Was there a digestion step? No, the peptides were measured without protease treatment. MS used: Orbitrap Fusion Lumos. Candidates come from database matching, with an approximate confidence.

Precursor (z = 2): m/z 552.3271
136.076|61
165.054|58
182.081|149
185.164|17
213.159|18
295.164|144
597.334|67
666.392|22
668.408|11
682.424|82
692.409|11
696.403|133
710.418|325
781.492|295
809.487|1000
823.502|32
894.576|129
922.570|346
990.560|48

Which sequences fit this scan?
#1 IPRETLVLY, 99%

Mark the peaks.
y1	182.081
y2	295.164
y8	990.560
b5	597.334
b6	710.418
b7	809.487
b8	922.570
b6-H2O	692.409
a6	682.424
a7	781.492
a8	894.576
internal-LV-CO	185.164
internal-LV	213.159
internal-PRETLV	696.403
imm(Y)	136.076

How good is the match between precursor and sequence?
The theoretical value, m/z 552.3266, yields a relative error of +0.9 ppm.

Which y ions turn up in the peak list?
y1, y2 and y8.